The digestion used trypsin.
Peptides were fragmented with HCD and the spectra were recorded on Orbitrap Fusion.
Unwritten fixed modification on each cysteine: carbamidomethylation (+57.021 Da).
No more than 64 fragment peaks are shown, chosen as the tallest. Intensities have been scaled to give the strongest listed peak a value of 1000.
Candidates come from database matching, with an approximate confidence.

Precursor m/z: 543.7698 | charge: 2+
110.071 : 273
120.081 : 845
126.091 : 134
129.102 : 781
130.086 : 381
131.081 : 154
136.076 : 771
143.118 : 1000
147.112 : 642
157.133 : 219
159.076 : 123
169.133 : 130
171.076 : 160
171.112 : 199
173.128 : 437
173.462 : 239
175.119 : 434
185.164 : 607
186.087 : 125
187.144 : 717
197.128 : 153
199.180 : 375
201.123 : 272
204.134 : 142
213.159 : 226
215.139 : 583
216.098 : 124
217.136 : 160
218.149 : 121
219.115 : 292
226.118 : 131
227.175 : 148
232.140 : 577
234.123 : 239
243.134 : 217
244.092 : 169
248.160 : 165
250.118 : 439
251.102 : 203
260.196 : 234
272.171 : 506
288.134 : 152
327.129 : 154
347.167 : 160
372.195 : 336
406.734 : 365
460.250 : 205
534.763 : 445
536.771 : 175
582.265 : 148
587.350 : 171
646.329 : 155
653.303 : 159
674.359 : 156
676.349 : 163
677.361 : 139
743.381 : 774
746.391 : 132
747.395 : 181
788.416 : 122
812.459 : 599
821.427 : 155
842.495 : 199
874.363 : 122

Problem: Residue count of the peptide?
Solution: The peptide has 10 residues.

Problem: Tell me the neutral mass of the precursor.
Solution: With 1.00728 as the proton mass, (m/z − 1.00728) × 2 = 1085.525 Da.

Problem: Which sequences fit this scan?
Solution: QGGTPWLDGR (prob. 0.99)

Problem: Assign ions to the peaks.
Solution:
- y1, 175.119
- y2, 232.140
- y3, 347.167
- y4, 460.250
- y5, 646.329
- y6, 743.381
- y6^2+, 372.195
- b2, 186.087
- b4-17, 327.129
- prec-18^2+, 534.763

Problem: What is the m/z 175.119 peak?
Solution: The peak at m/z 175.119 comes from y1, that is, the last residue (R), charge 1+.

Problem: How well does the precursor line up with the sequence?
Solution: Theory gives m/z 543.7700; the error is then -0.3 ppm.

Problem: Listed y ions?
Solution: y1, y2, y3, y4, y5 and y6.